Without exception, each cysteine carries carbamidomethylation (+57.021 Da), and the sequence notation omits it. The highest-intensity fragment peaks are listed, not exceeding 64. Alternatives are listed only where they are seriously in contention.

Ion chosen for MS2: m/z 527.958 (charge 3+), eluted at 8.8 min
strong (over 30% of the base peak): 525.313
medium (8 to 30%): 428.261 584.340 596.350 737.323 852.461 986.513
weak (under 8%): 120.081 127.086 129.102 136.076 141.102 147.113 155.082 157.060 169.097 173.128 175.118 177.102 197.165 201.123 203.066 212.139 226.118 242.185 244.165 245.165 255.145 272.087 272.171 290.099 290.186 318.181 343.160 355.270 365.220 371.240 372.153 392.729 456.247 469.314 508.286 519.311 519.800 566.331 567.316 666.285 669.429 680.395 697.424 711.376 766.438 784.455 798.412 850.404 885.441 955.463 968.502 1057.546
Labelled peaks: 175.12 y(1) +R, 272.17 y(2) +P, 371.24 y(3) +V, 428.26 y(4) +G, 525.31 y(5) +P, 596.35 y(6) +A, 711.38 y(7) +D, 798.41 y(8) +S, 885.44 y(9) +S, 242.19 b(2) +KI, 355.27 b(3) +L, 469.31 b(4) +N, 584.34 b(5) +D, 697.42 b(6) +L, 784.46 b(7) +S, 392.73 b(7)^2+, 986.51 b(9) +SD, 1057.55 b(10) +A, 255.15 y(2)-NH3, 508.29 y(5)-NH3, 566.33 b(5)-H2O, 567.32 b(5)-NH3, 680.40 b(6)-NH3, 766.44 b(7)-H2O, 968.50 b(9)-H2O, 669.43 a(6), 127.09 internal PG-CO, 141.10 internal AP-CO, 155.08 internal PG, 169.10 internal AP, 173.13 internal LS-CO, 201.12 internal LS, 203.07 internal SD, 226.12 internal APG, 272.09 internal SSD-H2O, 290.10 internal SSD, 343.16 internal LND, 456.25 internal ILND
Peptide: KILNDLSSDAPGVPR
How sure: 99%
Formula: C68H116N20O23
Calculated mass: 1580.8522 Da
Explained intensity: 78%
Bonds covered: 13 of 14
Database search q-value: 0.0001
Order not fixed by the main ion series: K1-I2

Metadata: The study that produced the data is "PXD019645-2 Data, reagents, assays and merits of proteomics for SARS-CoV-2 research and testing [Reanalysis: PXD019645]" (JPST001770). Protease used: trypsin. Run on Orbitrap Fusion Lumos.